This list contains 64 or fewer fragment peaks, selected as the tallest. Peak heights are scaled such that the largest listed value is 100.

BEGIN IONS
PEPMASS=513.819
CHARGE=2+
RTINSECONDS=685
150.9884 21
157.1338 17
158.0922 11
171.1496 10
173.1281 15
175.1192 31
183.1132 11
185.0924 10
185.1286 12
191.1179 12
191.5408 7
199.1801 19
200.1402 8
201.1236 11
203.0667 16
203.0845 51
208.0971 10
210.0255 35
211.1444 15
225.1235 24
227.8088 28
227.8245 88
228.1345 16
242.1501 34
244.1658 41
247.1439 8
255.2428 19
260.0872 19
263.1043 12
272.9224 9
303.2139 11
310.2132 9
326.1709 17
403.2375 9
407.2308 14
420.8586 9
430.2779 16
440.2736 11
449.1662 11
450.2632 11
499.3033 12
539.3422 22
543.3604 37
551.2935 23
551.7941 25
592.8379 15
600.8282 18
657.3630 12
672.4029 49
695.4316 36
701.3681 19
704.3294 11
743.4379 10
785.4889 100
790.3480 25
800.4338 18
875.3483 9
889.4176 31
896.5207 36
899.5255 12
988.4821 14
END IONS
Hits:
* LQLELIAAR: near certain, 99%
Modified residues: none
Molecular formula: C46H83N13O13
Calculated mass: 1025.6233 Da
Share of listed intensity explained: 27%
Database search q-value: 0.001
Neutral mass: 1025.623 Da
Assigned peaks: y1-NH3 at 158.0922; y1 at 175.1192; b2-NH3 at 225.1235; b2 at 242.1501; y4 at 430.2779; y5 at 543.3604; y6 at 672.4029; y7 at 785.4889; y8-NH3 at 896.5207

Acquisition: Experimental condition: material: bacterial colonies isolated from retail chicken meat; medium: selective agar, microaerobic, 37 °C; extract: whole-cell lysate, in-gel trypsin digest. For digestion, trypsin was used. Instrument used: Orbitrap Exploris 240.